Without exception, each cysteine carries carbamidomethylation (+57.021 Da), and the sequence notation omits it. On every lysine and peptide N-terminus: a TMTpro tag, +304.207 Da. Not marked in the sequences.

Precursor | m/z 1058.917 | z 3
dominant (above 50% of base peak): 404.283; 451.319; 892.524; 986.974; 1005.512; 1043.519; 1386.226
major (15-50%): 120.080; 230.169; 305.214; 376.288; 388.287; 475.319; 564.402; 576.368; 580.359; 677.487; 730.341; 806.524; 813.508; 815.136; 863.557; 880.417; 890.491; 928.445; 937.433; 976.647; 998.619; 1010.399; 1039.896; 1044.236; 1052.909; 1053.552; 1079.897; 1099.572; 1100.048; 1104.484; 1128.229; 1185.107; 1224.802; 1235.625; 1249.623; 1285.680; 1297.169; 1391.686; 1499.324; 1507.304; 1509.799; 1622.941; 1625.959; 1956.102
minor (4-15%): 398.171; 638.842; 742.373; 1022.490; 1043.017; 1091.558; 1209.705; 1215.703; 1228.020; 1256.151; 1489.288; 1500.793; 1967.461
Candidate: unknown

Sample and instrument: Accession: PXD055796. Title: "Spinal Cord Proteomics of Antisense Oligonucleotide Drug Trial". Sample species: Homo sapiens. Sample details: run type: fraction series; material: spinal cord tissue; extract: high-pH reversed-phase peptide fraction; fraction: 87. The sample was digested using trypsin. Fragmentation was carried out by HCD, with Orbitrap Astral as the instrument.